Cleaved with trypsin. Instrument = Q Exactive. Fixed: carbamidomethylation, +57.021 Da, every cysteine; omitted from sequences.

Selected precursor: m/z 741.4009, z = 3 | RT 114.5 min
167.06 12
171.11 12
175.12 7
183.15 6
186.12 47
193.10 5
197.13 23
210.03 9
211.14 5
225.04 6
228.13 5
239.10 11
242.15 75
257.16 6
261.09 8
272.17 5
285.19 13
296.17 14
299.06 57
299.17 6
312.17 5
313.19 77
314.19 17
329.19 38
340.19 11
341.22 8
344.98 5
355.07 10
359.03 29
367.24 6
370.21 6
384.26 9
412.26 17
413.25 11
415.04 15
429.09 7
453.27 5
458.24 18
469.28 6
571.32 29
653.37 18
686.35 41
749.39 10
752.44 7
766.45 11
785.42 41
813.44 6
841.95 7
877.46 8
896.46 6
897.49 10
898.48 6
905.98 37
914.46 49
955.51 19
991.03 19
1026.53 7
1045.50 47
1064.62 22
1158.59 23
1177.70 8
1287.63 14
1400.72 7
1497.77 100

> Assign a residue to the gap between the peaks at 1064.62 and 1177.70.
The spacing of 113.08 matches leucine or isoleucine (L/I), whose residue mass is 113.08.

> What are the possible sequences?
AAVAVGAGKPLEIMEVDLEGPR
Posterior probability: 0.98

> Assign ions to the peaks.
y1 +R = 175.12, y2 +P = 272.17, y3 +G = 329.19, y4 +E = 458.24, y5 +L = 571.32, y6 +D = 686.35, y7 +V = 785.42, y8 +E = 914.46, y9 +M = 1045.50, y10 +I = 1158.59, y11 +E = 1287.63, y12 +L = 1400.72, y13 +P = 1497.77, y13++ = 749.39, y14++ +K = 813.44, y15++ +G = 841.95, y16++ +A = 877.46, y17++ +G = 905.98, y18++ +V = 955.51, y19++ +A = 991.03, b3 +AAV = 242.15, b4 +A = 313.19, b5 +V = 412.26, b6 +G = 469.28, b12 = 1064.62, b13 +I = 1177.70, y3-NH3 = 312.17, y8-H2O = 896.46, a4 = 285.19, a5 = 384.26, internal AV = 171.11, internal PL-CO = 183.15, internal GK = 186.12, internal PL = 211.14, internal AVG = 228.13, internal AGK = 257.16, internal ME = 261.09, internal AVGA = 299.17, internal PLE = 340.19, internal PLEI = 453.27